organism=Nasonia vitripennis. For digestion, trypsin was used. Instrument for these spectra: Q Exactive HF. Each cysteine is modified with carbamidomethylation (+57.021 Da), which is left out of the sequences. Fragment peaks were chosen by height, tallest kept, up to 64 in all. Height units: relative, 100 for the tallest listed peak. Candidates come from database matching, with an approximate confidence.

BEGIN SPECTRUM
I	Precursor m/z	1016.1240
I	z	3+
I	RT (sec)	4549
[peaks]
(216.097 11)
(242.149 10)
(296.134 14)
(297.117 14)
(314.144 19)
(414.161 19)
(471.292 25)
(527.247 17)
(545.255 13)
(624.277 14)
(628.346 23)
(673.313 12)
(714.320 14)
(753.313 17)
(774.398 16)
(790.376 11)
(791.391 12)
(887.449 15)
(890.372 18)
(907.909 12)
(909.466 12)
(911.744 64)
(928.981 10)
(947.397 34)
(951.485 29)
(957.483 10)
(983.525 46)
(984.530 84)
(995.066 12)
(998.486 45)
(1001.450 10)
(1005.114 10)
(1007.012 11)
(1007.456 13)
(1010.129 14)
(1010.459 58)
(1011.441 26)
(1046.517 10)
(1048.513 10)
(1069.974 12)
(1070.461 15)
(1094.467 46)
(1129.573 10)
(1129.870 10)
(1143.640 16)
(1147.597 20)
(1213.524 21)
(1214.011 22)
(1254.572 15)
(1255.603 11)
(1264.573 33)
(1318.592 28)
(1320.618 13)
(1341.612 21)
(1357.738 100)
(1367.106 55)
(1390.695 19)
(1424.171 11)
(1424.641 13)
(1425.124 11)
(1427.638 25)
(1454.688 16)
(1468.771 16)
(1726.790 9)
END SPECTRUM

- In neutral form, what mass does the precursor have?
  Neutral mass: 3045.350 Da; formula: (m/z − 1.00728) × 3.

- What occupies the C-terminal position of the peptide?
  Arginine, written R.

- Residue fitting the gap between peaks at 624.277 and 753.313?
  The two peaks differ by 129.036; this matches glutamate (E), residue mass 129.043.

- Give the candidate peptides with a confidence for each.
  1. QANPPISAEHCDWLYGIFGHETSCTR - 99%

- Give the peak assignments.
  911.744 y23^3, 1010.459 precursor-NH3^3, 1367.106 y23^2, 1094.467 y9, 947.397 y8, 1264.573 y11, 1318.592 y22^2, 1427.638 y12, 1213.524 y20^2, 314.144 b3, 890.372 y7, 753.313 y6, 296.134 b3-H2O, 297.117 b3-NH3, 624.277 y5, 1010.129 precursor-H2O^3, 714.320 y12^2, 1069.974 y17^2, 1001.450 y16^2, 1726.790 y14
Likely interfering peptide: ESSQLQPLYPISTDPLNK [z=2] - 471.292 y4, 545.255 b5, 673.313 b6, 774.398 y7, 984.530 y9, 1046.517 b9, 1147.597 y10, 1357.738 y12